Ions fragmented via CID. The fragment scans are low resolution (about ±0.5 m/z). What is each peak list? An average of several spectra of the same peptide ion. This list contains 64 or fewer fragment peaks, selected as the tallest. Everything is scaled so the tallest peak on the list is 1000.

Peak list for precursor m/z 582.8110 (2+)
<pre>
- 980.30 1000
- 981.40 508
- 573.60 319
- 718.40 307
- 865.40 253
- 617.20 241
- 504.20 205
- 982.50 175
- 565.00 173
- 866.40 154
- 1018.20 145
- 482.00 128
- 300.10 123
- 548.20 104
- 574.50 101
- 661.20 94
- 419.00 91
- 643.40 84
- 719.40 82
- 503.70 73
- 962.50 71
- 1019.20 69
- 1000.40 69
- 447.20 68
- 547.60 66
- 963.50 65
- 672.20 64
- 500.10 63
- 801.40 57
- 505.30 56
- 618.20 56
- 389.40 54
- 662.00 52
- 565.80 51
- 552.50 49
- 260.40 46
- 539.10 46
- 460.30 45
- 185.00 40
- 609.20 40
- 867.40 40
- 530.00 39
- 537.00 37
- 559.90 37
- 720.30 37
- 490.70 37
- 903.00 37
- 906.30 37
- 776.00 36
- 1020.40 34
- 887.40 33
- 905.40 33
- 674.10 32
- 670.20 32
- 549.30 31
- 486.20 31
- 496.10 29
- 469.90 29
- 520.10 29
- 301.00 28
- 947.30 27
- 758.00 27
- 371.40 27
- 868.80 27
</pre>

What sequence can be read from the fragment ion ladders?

Precursor neutral mass is 1163.607 Da (m/z 582.8110, charge state 2+).

y series, reading in from the C-terminus, initial value water plus a proton (19.018):
y? 504.20: +485.18 = a stretch of undetermined residues
y? 617.20: +113.00 = L/I
y? 718.40: +101.20 = T
y? 865.40: +147.00 = F
y? 980.30: +114.90 = D
Last y -> MH+ (whole peptide): 184.31 = a gap that could be A + L/I, or P + S

From a start of one proton (1.007), the b ions read from the N-terminal end:
b2 185.00: +183.99 = a gap that could be A + L/I, or P + S
b3 300.10: +115.10 = D
b4 447.20: +147.10 = F
b5 548.20: +101.00 = T
b6 661.20: +113.00 = L/I
b8 905.40: +244.20 = a gap that could be D + E, or F + P, or L/I + M, or M(+15.99) + P
b9 1018.20: +112.80 = L/I
From the last b ion to the whole peptide (MH+ - H2O): 128.40 = K/Q

Combined: [183.99 Da]DFTL[244.20 Da]L(K/Q). These steps give only the mass of each gap. Any L could be I.

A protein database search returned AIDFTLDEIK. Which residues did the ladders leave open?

183.99 Da is AI, whose residues add up to 184.121.
244.20 Da is DE, whose residues add up to 244.070.
Calculated mass 1163.607 Da; observed 1163.607 Da.

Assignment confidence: 99%
Assignments:
- 980.30: y8
- 981.40: y8 M+1
- 573.60: prec-H2O 2+
- 718.40: y6
- 865.40: y7
- 617.20: y5
- 504.20: y4
- 866.40: y7 M+1
- 1018.20: b9
- 300.10: b3
- 548.20: b5
- 661.20: b6
- 419.00: a4
- 643.40: b6-H2O
- 719.40: y6 M+1
- 962.50: y8-H2O
- 1019.20: b9 M+1
- 1000.40: b9-H2O
- 447.20: b4
- 505.30: y4 M+1
- 618.20: y5 M+1
- 185.00: b2
- 887.40: b8-H2O
- 905.40: b8
- 549.30: b5 M+1
- 486.20: y4-H2O